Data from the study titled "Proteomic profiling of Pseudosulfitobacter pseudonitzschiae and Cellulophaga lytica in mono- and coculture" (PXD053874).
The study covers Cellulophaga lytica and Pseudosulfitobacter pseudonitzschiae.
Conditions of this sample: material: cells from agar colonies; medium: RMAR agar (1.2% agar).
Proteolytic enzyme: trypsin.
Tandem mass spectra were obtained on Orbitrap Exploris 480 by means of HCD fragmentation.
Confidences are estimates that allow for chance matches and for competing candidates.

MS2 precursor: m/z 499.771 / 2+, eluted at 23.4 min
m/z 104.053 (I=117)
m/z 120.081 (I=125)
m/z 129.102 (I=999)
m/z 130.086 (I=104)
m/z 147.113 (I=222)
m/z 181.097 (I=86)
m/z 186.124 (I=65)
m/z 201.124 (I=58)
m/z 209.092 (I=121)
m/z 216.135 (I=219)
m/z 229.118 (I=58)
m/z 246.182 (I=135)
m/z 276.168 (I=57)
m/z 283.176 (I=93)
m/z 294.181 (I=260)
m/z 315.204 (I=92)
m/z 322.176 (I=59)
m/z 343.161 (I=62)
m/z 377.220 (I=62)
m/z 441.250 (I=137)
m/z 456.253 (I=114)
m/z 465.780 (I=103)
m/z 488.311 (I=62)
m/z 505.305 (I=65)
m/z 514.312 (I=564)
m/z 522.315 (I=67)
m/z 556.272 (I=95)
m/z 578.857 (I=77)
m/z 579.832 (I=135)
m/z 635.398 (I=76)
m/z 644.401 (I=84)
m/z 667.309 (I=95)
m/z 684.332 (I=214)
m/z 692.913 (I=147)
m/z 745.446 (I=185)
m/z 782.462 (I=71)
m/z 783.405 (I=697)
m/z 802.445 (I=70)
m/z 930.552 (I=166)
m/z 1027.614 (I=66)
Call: SKVQDFFK [secure]
Modified residues: none
Calculated monoisotopic mass: 997.5233 Da
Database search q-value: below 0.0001
Organism: Cellulophaga lytica
Fragment ions: {"immonium F": 120.081, "y1-H2O": 129.102, "y1-NH3": 130.086, "y1": 147.113, "b2": 216.135, "y2-H2O": 276.168, "y2": 294.181, "b3": 315.204, "int(VQD)": 343.161, "y3": 441.250, "y7^2+": 456.253, "y4": 556.272, "y5-NH3": 667.309, "y5": 684.332, "y6": 783.405}
Probable co-eluting peptide: EPIMPGKTGVIEVK/3 at m/z 499.95, with y2 246.182, y4 488.311, y6 644.401, y7 745.446, y10 1027.614